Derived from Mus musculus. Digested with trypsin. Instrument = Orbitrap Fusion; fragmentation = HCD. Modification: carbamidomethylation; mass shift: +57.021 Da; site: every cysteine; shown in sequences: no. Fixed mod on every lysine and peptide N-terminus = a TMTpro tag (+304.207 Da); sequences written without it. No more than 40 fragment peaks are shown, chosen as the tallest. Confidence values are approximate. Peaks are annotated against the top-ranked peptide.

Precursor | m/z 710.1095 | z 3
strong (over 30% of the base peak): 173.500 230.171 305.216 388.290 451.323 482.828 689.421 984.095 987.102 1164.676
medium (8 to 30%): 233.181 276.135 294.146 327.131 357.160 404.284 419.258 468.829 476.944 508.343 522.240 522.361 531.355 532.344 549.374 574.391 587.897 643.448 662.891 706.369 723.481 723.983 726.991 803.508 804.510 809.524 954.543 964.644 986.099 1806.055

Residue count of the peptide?
It contains 10 residues.

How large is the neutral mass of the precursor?
2127.307 Da, obtained as 3 × (m/z − 1.00728).

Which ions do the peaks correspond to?
276.135 (y2-H2O); 294.146 (y2); 305.216 (cleaved tag); 357.160 (internal-PMQ); 419.258 (b1); 482.828 (b3++); 522.240 (y4); 531.355 (b4++); 532.344 (b2); 587.897 (b5++); 643.448 (internal-LKP); 954.543 (y5); 964.644 (b3); 1164.676 (y7)

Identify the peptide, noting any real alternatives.
NLKPIKPMQF (99%)

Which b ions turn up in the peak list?
b1, b2, b3, b4 and b5.

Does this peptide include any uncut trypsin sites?
No site was missed.

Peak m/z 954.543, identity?
That's y5 at m/z 954.543, in other words the last 5 residues (KPMQF), charge 1+.

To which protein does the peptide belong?
Phosphoglycerate mutase 1 (Pgam1, Q9DBJ1), residues 223 to 232.